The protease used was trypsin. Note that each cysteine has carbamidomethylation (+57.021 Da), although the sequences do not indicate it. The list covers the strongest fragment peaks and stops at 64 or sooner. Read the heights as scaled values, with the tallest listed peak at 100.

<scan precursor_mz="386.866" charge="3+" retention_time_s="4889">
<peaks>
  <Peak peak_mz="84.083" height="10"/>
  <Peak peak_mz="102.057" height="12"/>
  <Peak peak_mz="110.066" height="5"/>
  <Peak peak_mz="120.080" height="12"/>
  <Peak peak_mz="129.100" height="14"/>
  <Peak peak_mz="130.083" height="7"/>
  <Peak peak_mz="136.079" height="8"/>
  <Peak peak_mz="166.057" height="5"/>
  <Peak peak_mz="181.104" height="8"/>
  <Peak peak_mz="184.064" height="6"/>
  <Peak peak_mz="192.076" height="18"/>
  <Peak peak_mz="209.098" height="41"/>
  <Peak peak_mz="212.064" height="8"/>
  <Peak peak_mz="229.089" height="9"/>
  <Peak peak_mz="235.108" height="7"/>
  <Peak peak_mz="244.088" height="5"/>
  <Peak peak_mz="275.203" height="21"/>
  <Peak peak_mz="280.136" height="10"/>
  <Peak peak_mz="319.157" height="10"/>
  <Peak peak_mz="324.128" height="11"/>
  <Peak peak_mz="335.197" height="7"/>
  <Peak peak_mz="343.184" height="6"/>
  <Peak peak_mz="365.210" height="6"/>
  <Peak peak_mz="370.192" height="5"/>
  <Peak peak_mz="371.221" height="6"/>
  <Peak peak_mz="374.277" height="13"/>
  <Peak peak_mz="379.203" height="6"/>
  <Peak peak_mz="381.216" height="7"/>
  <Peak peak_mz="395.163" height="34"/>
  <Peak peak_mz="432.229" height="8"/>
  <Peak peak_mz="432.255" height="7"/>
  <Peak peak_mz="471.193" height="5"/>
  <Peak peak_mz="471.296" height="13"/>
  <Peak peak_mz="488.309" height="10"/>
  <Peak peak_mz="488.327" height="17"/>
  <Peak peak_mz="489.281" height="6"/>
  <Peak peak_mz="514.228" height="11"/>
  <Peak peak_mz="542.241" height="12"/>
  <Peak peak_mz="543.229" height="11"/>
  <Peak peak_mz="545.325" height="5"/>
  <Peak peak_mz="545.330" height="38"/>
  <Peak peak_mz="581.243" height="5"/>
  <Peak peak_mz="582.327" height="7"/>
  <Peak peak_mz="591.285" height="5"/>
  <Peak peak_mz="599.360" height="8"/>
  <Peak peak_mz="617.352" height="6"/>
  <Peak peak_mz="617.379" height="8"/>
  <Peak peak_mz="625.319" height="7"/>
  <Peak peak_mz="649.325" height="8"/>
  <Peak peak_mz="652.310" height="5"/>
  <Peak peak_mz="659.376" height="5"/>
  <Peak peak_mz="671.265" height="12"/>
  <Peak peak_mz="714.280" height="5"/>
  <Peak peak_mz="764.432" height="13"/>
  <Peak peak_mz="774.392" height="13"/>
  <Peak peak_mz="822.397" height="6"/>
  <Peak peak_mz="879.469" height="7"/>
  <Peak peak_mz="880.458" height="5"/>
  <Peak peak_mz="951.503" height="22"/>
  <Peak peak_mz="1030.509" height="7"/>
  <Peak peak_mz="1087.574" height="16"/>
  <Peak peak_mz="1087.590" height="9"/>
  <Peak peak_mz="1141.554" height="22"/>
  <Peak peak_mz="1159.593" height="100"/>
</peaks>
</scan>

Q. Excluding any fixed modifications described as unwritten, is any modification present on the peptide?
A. No, none to report.

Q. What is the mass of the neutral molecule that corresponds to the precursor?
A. 1157.576 Da, obtained as 3 × (m/z − 1.00728).

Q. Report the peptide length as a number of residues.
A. Its length is 10 residues.

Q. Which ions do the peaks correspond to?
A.
- 275.203: y2 +KK
- 374.277: y3 +V
- 488.327: y4 +N
- 617.352: y5 +E
- 764.432: y6 +F
- 879.469: y7 +D
- 1087.574: y9 +HA
- 280.136: b3 +AHA
- 395.163: b4 +D
- 542.241: b5 +F
- 671.265: b6 +E
- 471.296: y4-NH3
- 599.360: y5-H2O
- 324.128: internal HAD
- 120.080: F immonium

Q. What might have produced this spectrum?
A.
  AHADFENVKK [99%]

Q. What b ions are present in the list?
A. b3, b4, b5 and b6.